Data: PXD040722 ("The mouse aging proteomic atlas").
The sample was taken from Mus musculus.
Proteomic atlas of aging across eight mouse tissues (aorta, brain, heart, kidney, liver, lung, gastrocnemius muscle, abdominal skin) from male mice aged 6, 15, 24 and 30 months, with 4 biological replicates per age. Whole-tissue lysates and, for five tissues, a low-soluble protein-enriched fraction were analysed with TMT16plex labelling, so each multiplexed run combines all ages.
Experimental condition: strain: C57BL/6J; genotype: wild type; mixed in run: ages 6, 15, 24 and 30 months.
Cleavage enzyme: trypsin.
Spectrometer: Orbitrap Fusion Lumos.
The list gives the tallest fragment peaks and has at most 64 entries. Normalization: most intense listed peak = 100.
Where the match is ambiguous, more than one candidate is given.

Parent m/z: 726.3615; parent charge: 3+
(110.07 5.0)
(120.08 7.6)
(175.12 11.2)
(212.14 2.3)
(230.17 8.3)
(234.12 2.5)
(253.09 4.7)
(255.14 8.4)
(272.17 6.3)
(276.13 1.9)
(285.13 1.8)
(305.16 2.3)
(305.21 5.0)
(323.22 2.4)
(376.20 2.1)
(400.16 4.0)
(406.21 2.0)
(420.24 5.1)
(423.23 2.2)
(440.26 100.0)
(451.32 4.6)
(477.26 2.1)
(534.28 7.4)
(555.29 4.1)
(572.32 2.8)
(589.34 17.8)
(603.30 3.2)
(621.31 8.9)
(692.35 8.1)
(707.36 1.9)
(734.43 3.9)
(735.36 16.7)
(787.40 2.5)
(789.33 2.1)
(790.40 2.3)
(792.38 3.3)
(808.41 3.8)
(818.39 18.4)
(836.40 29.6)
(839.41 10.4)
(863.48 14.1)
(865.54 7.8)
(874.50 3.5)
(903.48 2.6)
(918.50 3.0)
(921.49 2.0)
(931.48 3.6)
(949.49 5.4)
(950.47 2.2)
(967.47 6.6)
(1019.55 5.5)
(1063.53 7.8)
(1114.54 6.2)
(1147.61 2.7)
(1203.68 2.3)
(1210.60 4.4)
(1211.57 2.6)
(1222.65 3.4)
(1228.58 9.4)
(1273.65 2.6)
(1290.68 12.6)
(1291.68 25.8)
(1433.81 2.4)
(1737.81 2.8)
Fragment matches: 175.12 y1 +R, 272.17 y2 +P, 440.26 y4 +PA, 555.29 y5 +D, 692.35 y6 +H, 839.41 y7 +F, 967.47 y8 +Q, 1114.54 y9 +F, 1228.58 y10 +N, 420.24 b1 +[TMTpro]-N[Deamidated], 477.26 b2 +G, 534.28 b3 +G, 621.31 b4 +S, 735.36 b5 +N, 836.40 b6 +T, 949.49 b7 +L, 1063.53 b8 +N, 1210.60 b9 +F, 1737.81 b13, 255.14 y2-17, 423.23 y4-17, 603.30 b4-18, 818.39 b6-18, 931.48 b7-18, 707.36 a5, 808.41 a6, 921.49 a7, 253.09 internal HD, 276.13 internal FQ, 285.13 internal FH, 400.16 internal FHD, 110.07 immonium H, 120.08 immonium F, 305.21 cleaved tag
Candidate sequences:
1. [TMTpro]-N[Deamidated]GGSNTLNFQFHDPAPR [0.99]
Formula: C89[13C]7H142N26[15N]2O30; Error: +0.2 ppm; From protein: Vinexin (Sorbs3, Q9R1Z8); Residues: 89-105; Organism: Mus musculus; Precursor neutral mass: 2176.063 Da; Residues whose order the peaks leave open: P14-A15